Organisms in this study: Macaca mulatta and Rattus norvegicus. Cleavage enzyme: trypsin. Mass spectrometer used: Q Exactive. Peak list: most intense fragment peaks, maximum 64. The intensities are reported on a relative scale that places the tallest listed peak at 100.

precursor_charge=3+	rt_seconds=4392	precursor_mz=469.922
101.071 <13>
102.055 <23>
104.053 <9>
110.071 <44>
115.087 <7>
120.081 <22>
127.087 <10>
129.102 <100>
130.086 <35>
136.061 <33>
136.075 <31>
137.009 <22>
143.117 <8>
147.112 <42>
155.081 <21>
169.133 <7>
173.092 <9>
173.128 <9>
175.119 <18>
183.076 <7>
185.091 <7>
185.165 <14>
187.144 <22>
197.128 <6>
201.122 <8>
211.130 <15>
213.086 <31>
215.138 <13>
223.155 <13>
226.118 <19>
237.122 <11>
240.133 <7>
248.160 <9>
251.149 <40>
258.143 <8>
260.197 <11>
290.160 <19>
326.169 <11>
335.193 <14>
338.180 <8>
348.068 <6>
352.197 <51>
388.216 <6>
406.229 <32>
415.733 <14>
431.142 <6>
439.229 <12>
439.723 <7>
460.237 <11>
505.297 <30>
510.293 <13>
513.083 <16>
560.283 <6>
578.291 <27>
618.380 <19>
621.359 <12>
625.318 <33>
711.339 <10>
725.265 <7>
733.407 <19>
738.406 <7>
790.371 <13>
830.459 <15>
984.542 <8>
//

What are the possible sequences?
HLTPEPDIVASTK [99%]

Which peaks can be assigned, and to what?
147.112: y1, 248.160: y2, 335.193: y3, 406.229: y4, 505.297: y5, 618.380: y6, 733.407: y7, 830.459: y8, 415.733: y8 2+, 251.149: b2, 352.197: b3, 578.291: b5, 790.371: b7, 129.102: y1-H2O, 130.086: y1-NH3, 388.216: y4-H2O, 560.283: b5-H2O, 223.155: a2, 240.133: int VAS-H2O, 258.143: int VAS, 326.169: int PDI, 102.055: imm. E, 110.071: imm. H

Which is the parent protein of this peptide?
WD repeat-containing protein 44 (Wdr44, Q9R037, Rattus norvegicus), residues 209 to 221; number of other genes with the same peptide: 1.

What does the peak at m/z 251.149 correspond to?
Identity of m/z 251.149: b2 - the first 2 residues (HL), charge 1+.

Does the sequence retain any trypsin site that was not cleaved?
Zero missed sites.

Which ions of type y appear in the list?
y1, y2, y3, y4, y5, y6, y7 and y8.